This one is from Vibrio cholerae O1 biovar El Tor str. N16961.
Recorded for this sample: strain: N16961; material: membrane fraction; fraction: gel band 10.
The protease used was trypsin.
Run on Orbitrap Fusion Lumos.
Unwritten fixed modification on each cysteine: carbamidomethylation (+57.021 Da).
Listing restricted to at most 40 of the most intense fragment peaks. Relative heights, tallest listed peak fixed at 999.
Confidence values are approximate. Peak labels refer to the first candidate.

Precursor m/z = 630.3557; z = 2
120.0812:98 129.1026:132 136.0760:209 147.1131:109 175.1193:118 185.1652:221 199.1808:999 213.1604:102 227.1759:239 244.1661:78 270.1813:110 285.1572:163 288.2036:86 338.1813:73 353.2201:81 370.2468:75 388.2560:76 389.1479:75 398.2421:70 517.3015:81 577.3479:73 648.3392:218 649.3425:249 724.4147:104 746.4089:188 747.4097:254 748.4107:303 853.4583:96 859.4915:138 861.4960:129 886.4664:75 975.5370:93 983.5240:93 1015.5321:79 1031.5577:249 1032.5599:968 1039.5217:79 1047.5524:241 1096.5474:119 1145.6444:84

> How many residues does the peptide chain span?
12 amino acid residues.

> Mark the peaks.
y1-H2O = 129.10; y1 = 147.11; a2 = 185.17; b2 = 213.16; b3 = 270.18; y7 = 746.41; y8 = 859.49; b9 = 886.47; y10 = 1047.55

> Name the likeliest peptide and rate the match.
VLGMLSDGLLNK
Confidence in the match: 0.99
Looks chimeric with: LIGNLVMEQLK (2+), giving b2 = 227.18; y3 = 388.26; b4 = 398.24; y4 = 517.30; y5 = 648.34; y6 = 747.41; y9 = 1031.56